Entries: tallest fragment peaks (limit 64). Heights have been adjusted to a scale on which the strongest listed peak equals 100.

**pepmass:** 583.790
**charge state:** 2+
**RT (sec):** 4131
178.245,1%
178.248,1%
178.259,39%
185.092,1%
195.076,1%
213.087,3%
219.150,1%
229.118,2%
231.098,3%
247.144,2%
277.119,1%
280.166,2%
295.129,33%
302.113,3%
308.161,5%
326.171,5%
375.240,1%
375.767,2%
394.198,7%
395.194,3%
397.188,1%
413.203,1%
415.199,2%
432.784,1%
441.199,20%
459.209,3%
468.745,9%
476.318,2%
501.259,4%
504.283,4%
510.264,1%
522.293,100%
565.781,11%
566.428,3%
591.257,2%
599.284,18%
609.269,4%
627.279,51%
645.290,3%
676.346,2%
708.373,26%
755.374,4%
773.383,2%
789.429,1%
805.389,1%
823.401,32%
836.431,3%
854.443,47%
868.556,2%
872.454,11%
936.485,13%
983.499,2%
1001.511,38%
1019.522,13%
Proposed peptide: ETIDWKVFE
Reliability: 0.99
Other possibilities: none in contention
Mods: none
Elemental formula: C55H79N11O17
Calculated monoisotopic mass: 1165.5655 Da
Backbone bonds with an ion: 7 of 8
From protein: HLA class II histocompatibility antigen gamma chain (CD74, P04233)
Residues: 174-182
Precursor neutral mass: 1165.565 Da
Peak identities: [(213.087, "b(2)-18"), (219.150, "internal VF-28"), (229.118, "internal ID"), (231.098, "b(2)"), (247.144, "internal VF"), (277.119, "y(2)-18"), (295.129, "y(2)"), (302.113, "internal DW"), (326.171, "b(3)-18"), (375.240, "internal KVF"), (394.198, "y(3)"), (415.199, "internal IDW"), (441.199, "b(4)-18"), (459.209, "b(4)"), (468.745, "y(7)^2"), (501.259, "b(8)-18^2"), (504.283, "y(4)-18"), (510.264, "b(8)^2"), (522.293, "y(4)"), (627.279, "b(5)-18"), (645.290, "b(5)"), (708.373, "y(5)"), (755.374, "b(6)-18"), (773.383, "b(6)"), (805.389, "y(6)-18"), (823.401, "y(6)"), (854.443, "b(7)-18"), (872.454, "b(7)"), (936.485, "y(7)"), (1001.511, "b(8)-18"), (1019.522, "b(8)")]

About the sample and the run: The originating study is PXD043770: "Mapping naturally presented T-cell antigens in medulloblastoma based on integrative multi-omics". The analysed material came from Homo sapiens. Recorded for this sample: material: brain tumor tissue; clinical group: medulloblastoma; extract: HLA class I immunoprecipitation (W6/32). Sample preparation did not include digestion with a protease. Fragmentation was carried out by CID, with Orbitrap Fusion Lumos as the instrument.